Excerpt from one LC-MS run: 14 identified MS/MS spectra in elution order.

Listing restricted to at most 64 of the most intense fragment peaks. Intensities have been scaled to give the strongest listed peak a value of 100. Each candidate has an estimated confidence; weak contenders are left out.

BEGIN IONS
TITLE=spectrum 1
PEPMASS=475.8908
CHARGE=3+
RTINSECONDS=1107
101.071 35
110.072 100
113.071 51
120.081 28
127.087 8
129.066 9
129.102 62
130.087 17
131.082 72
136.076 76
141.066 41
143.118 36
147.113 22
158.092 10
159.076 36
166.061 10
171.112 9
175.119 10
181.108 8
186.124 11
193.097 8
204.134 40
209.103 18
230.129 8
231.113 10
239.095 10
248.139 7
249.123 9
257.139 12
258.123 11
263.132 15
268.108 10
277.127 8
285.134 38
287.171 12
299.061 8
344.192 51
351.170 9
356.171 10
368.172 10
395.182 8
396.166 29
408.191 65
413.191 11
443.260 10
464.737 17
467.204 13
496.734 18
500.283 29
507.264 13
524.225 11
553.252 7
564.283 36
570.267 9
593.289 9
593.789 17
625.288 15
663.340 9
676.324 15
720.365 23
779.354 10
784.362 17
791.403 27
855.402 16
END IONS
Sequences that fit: {"GTQFHAGYGVGM[+15.9949]GK": 0.99}
Monoisotopic mass: 1424.6507 Da
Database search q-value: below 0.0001
Interpreted peaks: 147.113 = y1; 204.134 = y2; 351.170 = y3; 408.191 = y4; 507.264 = y5; 564.283 = y6; 784.362 = y8; 855.402 = y9; 496.734 = y10++; 570.267 = y11++; 159.076 = b2; 129.102 = y1-H2O; 130.087 = y1-NH3; 186.124 = y2-H2O; 287.171 = y3-CH4SO; 344.192 = y4-CH4SO; 443.260 = y5-CH4SO; 500.283 = y6-CH4SO; 720.365 = y8-CH4SO; 791.403 = y9-CH4SO; 464.737 = y10-CH4SO++; 141.066 = b2-H2O; 553.252 = b5-H2O; 277.127 = b5-H2O++; 131.082 = a2; 129.066 = int AG; 181.108 = int HA-CO; 209.103 = int HA; 257.139 = int FH-CO; 285.134 = int FH; 356.171 = int FHA; 413.191 = int QFH; 101.071 = Imm-Q; 110.072 = Imm-H; 120.081 = Imm-F; 136.076 = Imm-Y

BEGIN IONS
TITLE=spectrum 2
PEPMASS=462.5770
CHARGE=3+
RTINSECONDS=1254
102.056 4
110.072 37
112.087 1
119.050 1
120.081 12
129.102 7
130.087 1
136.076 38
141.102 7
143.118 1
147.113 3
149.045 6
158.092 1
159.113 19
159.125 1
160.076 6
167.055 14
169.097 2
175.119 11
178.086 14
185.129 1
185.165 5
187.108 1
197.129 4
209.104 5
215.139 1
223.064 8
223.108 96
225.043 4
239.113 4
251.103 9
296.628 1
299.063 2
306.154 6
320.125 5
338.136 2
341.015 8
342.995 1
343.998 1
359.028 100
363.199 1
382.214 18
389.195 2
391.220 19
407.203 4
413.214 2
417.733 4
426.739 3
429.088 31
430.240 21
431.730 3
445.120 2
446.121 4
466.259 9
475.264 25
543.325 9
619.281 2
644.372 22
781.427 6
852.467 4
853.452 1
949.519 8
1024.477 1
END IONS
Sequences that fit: {"SYSVPAHTLPSAR": 0.99}
Monoisotopic mass: 1384.7099 Da
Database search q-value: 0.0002
Interpreted peaks: 175.119 = y1; 430.240 = y4; 543.325 = y5; 644.372 = y6; 781.427 = y7; 391.220 = y7++; 852.467 = y8; 426.739 = y8++; 949.519 = y9; 475.264 = y9++; 251.103 = b2; 338.136 = b3; 158.092 = y1-NH3; 413.214 = y4-NH3; 382.214 = y7-H2O++; 417.733 = y8-H2O++; 466.259 = y9-H2O++; 320.125 = b3-H2O; 223.108 = a2; 141.102 = int PA-CO; 159.113 = int SV-CO; 169.097 = int PA; 187.108 = int SV; 197.129 = int VP; 209.104 = int AH; 215.139 = int TL; 239.113 = int HT; 306.154 = int PAH; 407.203 = int PAHT; 110.072 = Imm-H; 112.087 = Imm-R-NH3; 136.076 = Imm-Y

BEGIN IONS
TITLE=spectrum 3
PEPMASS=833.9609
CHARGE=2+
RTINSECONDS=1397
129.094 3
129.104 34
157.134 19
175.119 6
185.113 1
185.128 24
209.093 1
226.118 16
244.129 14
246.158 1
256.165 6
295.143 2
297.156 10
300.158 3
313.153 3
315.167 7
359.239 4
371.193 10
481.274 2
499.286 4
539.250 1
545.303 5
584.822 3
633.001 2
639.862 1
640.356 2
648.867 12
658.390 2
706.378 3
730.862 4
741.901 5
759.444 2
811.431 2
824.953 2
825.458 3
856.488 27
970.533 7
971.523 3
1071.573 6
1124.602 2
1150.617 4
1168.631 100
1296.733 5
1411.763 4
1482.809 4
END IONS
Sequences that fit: {"AIADKPTNPTLGEIAR": 0.99}
Monoisotopic mass: 1665.9050 Da
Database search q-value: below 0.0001
Interpreted peaks: 175.119 = y1; 246.158 = y2; 359.239 = y3; 545.303 = y5; 658.390 = y6; 759.444 = y7; 856.488 = y8; 970.533 = y9; 1071.573 = y10; 1168.631 = y11; 584.822 = y11++; 1296.733 = y12; 648.867 = y12++; 1411.763 = y13; 706.378 = y13++; 1482.809 = y14; 741.901 = y14++; 185.128 = b2; 256.165 = b3; 371.193 = b4; 499.286 = b5; 811.431 = b8; 1150.617 = y11-H2O; 639.862 = y12-H2O++; 640.356 = y12-NH3++; 481.274 = b5-H2O; 157.134 = a2; 824.953 = precursor-H2O++; 825.458 = precursor-NH3++; 244.129 = int DK; 300.158 = int IAD; 313.153 = int PTN; 315.167 = int ADK

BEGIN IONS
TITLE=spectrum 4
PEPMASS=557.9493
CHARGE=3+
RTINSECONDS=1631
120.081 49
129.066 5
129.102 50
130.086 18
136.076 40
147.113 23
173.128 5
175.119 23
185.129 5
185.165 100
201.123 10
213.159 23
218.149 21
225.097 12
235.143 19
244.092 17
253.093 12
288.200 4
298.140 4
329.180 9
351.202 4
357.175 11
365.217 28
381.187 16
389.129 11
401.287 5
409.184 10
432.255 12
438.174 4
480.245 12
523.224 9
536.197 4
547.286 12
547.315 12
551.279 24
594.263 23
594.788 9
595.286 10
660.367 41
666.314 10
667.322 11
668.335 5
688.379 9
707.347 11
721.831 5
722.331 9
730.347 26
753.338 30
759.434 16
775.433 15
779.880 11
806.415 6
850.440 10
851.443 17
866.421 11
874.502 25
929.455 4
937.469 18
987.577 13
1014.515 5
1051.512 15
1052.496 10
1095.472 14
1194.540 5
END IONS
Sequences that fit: {"IVGVDHNAISDADFAK": 0.99}
Monoisotopic mass: 1670.8264 Da
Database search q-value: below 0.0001
Interpreted peaks: 147.113 = y1; 218.149 = y2; 365.217 = y3; 480.245 = y4; 551.279 = y5; 666.314 = y6; 753.338 = y7; 866.421 = y8; 937.469 = y9; 1051.512 = y10; 594.788 = y11++; 730.347 = y14++; 779.880 = y15++; 213.159 = b2; 806.415 = b8; 129.102 = y1-H2O; 130.086 = y1-NH3; 201.123 = y2-NH3; 721.831 = y14-NH3++; 185.165 = a2; 185.129 = int AI; 225.097 = int DH-CO; 253.093 = int DH; 389.129 = int SDAD; 409.184 = int GVDH; 438.174 = int DHNA; 120.081 = Imm-F; 595.286 = y11++ isotope; 722.331 = y14-NH3++ isotope
Probably co-isolated: AGDLVIDGSIR/2 at m/z 558.31, with 129.066 = b2; 175.119 = y1; 244.092 = b3; 288.200 = y2; 357.175 = b4; 432.255 = y4; 547.286 = y5; 660.367 = y6; 759.434 = y7

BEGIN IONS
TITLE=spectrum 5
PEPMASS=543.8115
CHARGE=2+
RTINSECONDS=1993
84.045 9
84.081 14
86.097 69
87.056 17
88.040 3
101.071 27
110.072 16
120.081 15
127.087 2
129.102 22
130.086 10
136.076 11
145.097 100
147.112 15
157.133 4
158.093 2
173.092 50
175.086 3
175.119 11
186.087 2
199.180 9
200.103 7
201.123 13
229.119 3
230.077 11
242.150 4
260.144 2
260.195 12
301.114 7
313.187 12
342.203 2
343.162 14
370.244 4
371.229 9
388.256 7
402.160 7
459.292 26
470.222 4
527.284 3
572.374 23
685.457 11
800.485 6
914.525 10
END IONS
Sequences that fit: {"TANDLLAQIK": 0.99}
Monoisotopic mass: 1085.6081 Da
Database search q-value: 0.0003
Interpreted peaks: 147.112 = y1; 260.195 = y2; 388.256 = y3; 459.292 = y4; 572.374 = y5; 685.457 = y6; 800.485 = y7; 914.525 = y8; 173.092 = b2; 402.160 = b4; 129.102 = y1-H2O; 130.086 = y1-NH3; 370.244 = y3-H2O; 371.229 = y3-NH3; 145.097 = a2; 158.093 = int AN-CO; 186.087 = int AN; 200.103 = int AQ; 201.123 = int DL-CO; 229.119 = int DL; 230.077 = int ND; 242.150 = int QI; 301.114 = int AND; 313.187 = int LAQ; 342.203 = int DLL; 343.162 = int NDL; 84.045 = Imm-Q-NH3; 84.081 = Imm-K-NH3; 86.097 = Imm-L/I; 87.056 = Imm-N; 88.040 = Imm-D; 101.071 = Imm-Q

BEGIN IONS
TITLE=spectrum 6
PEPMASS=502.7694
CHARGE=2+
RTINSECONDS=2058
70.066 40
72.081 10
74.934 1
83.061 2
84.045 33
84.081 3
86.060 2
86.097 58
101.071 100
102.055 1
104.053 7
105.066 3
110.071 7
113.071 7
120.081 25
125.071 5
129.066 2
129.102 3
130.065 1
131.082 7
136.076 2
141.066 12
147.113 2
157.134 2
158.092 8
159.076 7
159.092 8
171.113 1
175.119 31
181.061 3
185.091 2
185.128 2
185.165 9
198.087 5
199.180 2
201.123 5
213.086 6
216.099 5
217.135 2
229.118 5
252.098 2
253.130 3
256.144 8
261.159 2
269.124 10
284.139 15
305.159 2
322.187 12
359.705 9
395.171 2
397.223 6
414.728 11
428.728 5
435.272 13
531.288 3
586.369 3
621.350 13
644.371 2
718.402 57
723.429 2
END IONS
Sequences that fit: {"ASQPWLFR": 0.99}
Monoisotopic mass: 1003.5240 Da
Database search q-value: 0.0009
Interpreted peaks: 175.119 = y1; 322.187 = y2; 435.272 = y3; 621.350 = y4; 718.402 = y5; 359.705 = y5++; 159.076 = b2; 158.092 = y1-NH3; 305.159 = y2-NH3; 141.066 = b2-H2O; 269.124 = b3-H2O; 131.082 = a2; 198.087 = int SQ-H2O; 216.099 = int SQ; 256.144 = int PW-CO; 261.159 = int LF; 284.139 = int PW; 397.223 = int PWL; 70.066 = Imm-P; 84.045 = Imm-Q-NH3; 86.097 = Imm-L/I; 101.071 = Imm-Q; 120.081 = Imm-F; 159.092 = Imm-W

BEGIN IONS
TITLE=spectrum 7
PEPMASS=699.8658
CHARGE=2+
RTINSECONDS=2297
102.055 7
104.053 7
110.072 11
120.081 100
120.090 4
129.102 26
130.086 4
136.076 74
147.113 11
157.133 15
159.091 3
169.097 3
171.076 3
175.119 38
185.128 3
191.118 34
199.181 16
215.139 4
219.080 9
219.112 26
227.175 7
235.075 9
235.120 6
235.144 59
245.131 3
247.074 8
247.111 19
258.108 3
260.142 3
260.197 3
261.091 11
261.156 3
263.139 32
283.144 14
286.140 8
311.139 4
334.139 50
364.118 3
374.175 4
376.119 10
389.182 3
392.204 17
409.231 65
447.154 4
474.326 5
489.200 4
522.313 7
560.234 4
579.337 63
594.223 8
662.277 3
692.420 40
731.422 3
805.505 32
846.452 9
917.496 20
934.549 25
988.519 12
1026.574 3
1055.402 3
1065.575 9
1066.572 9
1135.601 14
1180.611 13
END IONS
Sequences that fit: {"FADMELIGIPHR": 0.99}
Monoisotopic mass: 1397.7126 Da
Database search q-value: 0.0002
Interpreted peaks: 175.119 = y1; 409.231 = y3; 522.313 = y4; 579.337 = y5; 692.420 = y6; 805.505 = y7; 934.549 = y8; 1180.611 = y10; 219.112 = b2; 334.139 = b3; 594.223 = b5; 392.204 = y3-NH3; 191.118 = a2; 199.181 = int LI-CO; 219.080 = int DM-CO; 227.175 = int LI; 235.120 = int PH; 247.074 = int DM; 261.091 = int ME; 374.175 = int MEL; 376.119 = int DME; 447.154 = int ADME; 489.200 = int DMEL; 102.055 = Imm-E; 104.053 = Imm-M; 110.072 = Imm-H; 120.081 = Imm-F
Probably co-isolated: VYFAADEQTLLK/2 at m/z 699.37, with 147.113 = y1; 260.197 = y2; 263.139 = b2; 474.326 = y4; 846.452 = y7; 917.496 = y8; 1135.601 = y10

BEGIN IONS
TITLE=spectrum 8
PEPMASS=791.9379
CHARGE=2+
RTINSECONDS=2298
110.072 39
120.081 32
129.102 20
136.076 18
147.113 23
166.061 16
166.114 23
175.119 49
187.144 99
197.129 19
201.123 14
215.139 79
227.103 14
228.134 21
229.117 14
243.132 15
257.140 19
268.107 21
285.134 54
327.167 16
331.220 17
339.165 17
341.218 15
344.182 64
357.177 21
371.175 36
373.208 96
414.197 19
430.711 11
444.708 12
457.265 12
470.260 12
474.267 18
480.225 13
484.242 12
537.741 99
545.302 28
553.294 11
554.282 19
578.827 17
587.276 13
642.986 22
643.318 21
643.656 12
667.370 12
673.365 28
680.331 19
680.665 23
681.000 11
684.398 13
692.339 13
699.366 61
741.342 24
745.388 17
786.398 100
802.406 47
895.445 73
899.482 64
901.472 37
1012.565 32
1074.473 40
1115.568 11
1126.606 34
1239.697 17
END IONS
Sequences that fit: {"TLELNLISPTQPEK": 0.99}
Monoisotopic mass: 1581.8614 Da
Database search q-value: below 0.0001
Interpreted peaks: 147.113 = y1; 373.208 = y3; 699.366 = y6; 786.398 = y7; 899.482 = y8; 1012.565 = y9; 1126.606 = y10; 1239.697 = y11; 215.139 = b2; 344.182 = b3; 457.265 = b4; 684.398 = b6; 129.102 = y1-H2O; 484.242 = y4-NH3; 197.129 = b2-H2O; 553.294 = b5-H2O; 554.282 = b5-NH3; 667.370 = b6-NH3; 187.144 = a2; 201.123 = int IS; 227.103 = int PE; 228.134 = int LN; 243.132 = int LE; 327.167 = int PTQ; 339.165 = int ELN-H2O; 341.218 = int LNL; 357.177 = int ELN; 414.197 = int SPTQ; 470.260 = int LELN

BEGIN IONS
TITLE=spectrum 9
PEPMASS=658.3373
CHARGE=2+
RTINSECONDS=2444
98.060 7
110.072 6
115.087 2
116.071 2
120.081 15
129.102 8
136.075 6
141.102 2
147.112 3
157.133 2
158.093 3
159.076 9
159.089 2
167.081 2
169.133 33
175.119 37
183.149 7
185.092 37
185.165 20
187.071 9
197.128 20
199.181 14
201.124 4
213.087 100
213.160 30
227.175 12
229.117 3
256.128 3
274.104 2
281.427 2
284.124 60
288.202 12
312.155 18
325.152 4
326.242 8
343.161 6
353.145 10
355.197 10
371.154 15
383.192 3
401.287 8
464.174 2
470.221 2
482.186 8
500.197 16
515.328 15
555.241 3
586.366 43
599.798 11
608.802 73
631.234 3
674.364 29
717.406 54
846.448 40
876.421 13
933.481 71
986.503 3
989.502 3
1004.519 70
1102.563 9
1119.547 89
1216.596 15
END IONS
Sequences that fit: {"VPDASEMANLLR": 0.99}
Monoisotopic mass: 1314.6602 Da
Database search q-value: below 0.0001
Interpreted peaks: 175.119 = y1; 288.202 = y2; 401.287 = y3; 515.328 = y4; 586.366 = y5; 717.406 = y6; 846.448 = y7; 933.481 = y8; 1004.519 = y9; 1119.547 = y10; 1216.596 = y11; 608.802 = y11++; 197.128 = b2; 312.155 = b3; 383.192 = b4; 470.221 = b5; 158.093 = y1-NH3; 986.503 = y9-H2O; 599.798 = y11-H2O++; 169.133 = a2; 355.197 = a4; 159.076 = int AS; 185.092 = int PD-CO; 187.071 = int DA; 199.181 = int LL-CO; 213.087 = int PD; 227.175 = int LL; 274.104 = int DAS; 284.124 = int PDA; 371.154 = int PDAS; 500.197 = int PDASE; 631.234 = int PDASEM

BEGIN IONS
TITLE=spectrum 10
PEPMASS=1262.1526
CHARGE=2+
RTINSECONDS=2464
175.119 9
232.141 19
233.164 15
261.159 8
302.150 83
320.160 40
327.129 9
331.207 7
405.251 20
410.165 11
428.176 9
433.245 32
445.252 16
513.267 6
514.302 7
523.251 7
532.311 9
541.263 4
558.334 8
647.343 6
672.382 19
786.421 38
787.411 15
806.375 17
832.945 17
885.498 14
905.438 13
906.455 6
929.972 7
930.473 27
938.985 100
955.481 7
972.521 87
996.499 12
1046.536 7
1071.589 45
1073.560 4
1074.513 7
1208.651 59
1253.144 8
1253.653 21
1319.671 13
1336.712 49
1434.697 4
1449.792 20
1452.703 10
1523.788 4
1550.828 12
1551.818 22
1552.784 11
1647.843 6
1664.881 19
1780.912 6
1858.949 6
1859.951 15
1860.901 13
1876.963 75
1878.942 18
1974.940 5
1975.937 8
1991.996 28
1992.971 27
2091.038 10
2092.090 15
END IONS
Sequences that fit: {"ATFIVDPDNTIQHVSVNNLNVGR": 0.99}
Monoisotopic mass: 2522.2877 Da
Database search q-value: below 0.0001
Interpreted peaks: 175.119 = y1; 232.141 = y2; 331.207 = y3; 445.252 = y4; 558.334 = y5; 672.382 = y6; 786.421 = y7; 885.498 = y8; 972.521 = y9; 1071.589 = y10; 1208.651 = y11; 1336.712 = y12; 1449.792 = y13; 1550.828 = y14; 1664.881 = y15; 832.945 = y15++; 1876.963 = y17; 938.985 = y17++; 1991.996 = y18; 996.499 = y18++; 320.160 = b3; 433.245 = b4; 532.311 = b5; 647.343 = b6; 1074.513 = b10; 1452.703 = b13; 1319.671 = y12-NH3; 1647.843 = y15-NH3; 1858.949 = y17-H2O; 1859.951 = y17-NH3; 929.972 = y17-H2O++; 930.473 = y17-NH3++; 302.150 = b3-H2O; 514.302 = b5-H2O; 1434.697 = b13-H2O; 405.251 = a4; 1253.144 = precursor-H2O++; 233.164 = int FI-CO; 261.159 = int FI; 327.129 = int PDN; 428.176 = int PDNT; 541.263 = int PDNTI; 1253.653 = precursor-H2O++ isotope

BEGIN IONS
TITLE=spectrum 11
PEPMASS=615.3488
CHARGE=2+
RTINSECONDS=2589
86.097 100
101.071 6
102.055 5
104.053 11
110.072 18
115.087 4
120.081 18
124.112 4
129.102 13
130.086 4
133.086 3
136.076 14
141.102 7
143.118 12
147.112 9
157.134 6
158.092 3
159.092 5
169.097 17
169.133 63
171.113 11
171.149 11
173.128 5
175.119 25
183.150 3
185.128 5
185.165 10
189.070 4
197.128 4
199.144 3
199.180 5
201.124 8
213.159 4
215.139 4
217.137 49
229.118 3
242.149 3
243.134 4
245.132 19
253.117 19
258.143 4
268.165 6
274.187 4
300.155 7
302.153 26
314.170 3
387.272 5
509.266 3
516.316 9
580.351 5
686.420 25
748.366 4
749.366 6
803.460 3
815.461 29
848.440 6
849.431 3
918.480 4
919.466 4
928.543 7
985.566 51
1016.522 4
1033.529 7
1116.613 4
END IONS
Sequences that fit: {"LMGLEAVEIVR": 0.99}
Monoisotopic mass: 1228.6849 Da
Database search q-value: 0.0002
Interpreted peaks: 175.119 = y1; 274.187 = y2; 387.272 = y3; 516.316 = y4; 686.420 = y6; 815.461 = y7; 928.543 = y8; 985.566 = y9; 1116.613 = y10; 245.132 = b2; 302.153 = b3; 158.092 = y1-NH3; 217.137 = a2; 143.118 = int GL-CO; 171.113 = int GL; 185.165 = int IV-CO; 189.070 = int MG; 201.124 = int VE-CO; 213.159 = int IV; 215.139 = int LE-CO; 229.118 = int VE; 243.134 = int LE; 300.155 = int GLE; 314.170 = int LEA; 86.097 = Imm-L/I; 102.055 = Imm-E; 104.053 = Imm-M

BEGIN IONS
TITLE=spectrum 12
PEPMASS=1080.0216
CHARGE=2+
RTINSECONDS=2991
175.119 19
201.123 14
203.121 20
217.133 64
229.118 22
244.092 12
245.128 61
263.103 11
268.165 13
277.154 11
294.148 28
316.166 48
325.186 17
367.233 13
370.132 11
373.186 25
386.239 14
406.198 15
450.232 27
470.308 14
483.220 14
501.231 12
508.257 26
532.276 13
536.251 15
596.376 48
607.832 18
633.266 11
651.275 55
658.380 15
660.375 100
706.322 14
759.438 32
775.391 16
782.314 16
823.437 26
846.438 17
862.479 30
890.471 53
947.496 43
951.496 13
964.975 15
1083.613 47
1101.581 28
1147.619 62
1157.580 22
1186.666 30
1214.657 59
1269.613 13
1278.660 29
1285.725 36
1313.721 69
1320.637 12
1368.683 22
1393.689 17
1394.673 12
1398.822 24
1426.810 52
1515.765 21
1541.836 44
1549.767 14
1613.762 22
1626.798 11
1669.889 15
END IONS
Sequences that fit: {"MVPFAGYDMPVQYPLGVM[+15.9949]K": 0.99}
Monoisotopic mass: 2158.0301 Da
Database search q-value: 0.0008
Interpreted peaks: 294.148 = y2; 660.375 = y6; 823.437 = y7; 951.496 = y8; 1147.619 = y10; 1278.660 = y11; 1393.689 = y12; 1613.762 = y14; 964.975 = y17++; 386.239 = y4-CH4SO; 596.376 = y6-CH4SO; 759.438 = y7-CH4SO; 1214.657 = y11-CH4SO; 1549.767 = y14-CH4SO; 203.121 = a2; 268.165 = int PLG; 316.166 = int PFA; 325.186 = int PVQ; 367.233 = int PLGV; 373.186 = int PFAG; 536.251 = int PFAGY; 651.275 = int PFAGYD

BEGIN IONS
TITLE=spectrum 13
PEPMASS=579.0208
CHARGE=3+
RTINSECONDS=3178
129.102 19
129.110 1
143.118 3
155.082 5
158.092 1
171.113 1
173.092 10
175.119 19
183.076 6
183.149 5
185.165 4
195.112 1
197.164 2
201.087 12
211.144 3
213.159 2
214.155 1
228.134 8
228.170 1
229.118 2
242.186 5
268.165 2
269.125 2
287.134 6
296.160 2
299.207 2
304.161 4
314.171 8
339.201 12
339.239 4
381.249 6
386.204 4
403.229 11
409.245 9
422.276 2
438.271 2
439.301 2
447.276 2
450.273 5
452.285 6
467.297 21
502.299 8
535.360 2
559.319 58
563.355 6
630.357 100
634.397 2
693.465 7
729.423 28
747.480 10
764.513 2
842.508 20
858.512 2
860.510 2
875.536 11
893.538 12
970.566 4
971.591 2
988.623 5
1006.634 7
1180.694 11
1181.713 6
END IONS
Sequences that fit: {"EALLKPLQLVAGVVER": 0.99}
Monoisotopic mass: 1734.0404 Da
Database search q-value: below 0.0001
Interpreted peaks: 175.119 = y1; 304.161 = y2; 403.229 = y3; 502.299 = y4; 559.319 = y5; 630.357 = y6; 729.423 = y7; 842.508 = y8; 970.566 = y9; 1180.694 = y11; 201.087 = b2; 314.171 = b3; 893.538 = b8; 447.276 = b8++; 1006.634 = b9; 158.092 = y1-NH3; 287.134 = y2-NH3; 386.204 = y3-NH3; 183.076 = b2-H2O; 296.160 = b3-H2O; 409.245 = b4-H2O; 634.397 = b6-H2O; 747.480 = b7-H2O; 875.536 = b8-H2O; 438.271 = b8-H2O++; 988.623 = b9-H2O; 173.092 = a2; 143.118 = int VA-CO; 171.113 = int VA; 183.149 = int PL-CO; 185.165 = int LV-CO; 211.144 = int PL; 213.159 = int LV; 228.134 = int VAG; 229.118 = int VE; 242.186 = int LK; 339.201 = int PLQ; 339.239 = int LKP; 452.285 = int PLQL; 467.297 = int KPLQ

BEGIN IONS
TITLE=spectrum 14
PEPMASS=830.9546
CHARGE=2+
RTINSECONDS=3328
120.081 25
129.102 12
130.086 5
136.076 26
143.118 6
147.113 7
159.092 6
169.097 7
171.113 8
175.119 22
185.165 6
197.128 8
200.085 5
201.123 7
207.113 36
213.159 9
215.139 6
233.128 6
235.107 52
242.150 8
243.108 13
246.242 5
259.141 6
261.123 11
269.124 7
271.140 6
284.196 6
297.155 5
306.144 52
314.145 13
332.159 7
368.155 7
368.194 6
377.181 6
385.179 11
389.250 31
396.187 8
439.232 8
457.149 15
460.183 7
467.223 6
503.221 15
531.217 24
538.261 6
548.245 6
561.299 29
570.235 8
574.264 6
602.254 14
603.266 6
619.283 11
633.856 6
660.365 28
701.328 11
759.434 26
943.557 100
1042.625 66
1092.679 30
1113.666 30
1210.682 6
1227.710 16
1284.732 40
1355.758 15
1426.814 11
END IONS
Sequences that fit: {"AYAAGNAVIAVVGDLTR": 0.99}
Monoisotopic mass: 1659.8944 Da
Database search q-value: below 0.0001
Interpreted peaks: 175.119 = y1; 389.250 = y3; 561.299 = y5; 660.365 = y6; 759.434 = y7; 943.557 = y9; 1042.625 = y10; 1113.666 = y11; 1227.710 = y12; 1284.732 = y13; 1355.758 = y14; 235.107 = b2; 306.144 = b3; 377.181 = b4; 548.245 = b6; 619.283 = b7; 259.141 = y2-NH3; 1210.682 = y12-NH3; 633.856 = y13-H2O++; 531.217 = b6-NH3; 602.254 = b7-NH3; 701.328 = b8-NH3; 207.113 = a2; 143.118 = int AV-CO; 171.113 = int AV; 185.165 = int VI-CO; 197.128 = int LT-H2O; 213.159 = int VI; 215.139 = int LT; 243.108 = int AGN; 284.196 = int AVI; 314.145 = int AAGN; 136.076 = Imm-Y

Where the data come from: The peptides result from digestion with trypsin. The mass spectrometer used for acquisition was Q Exactive.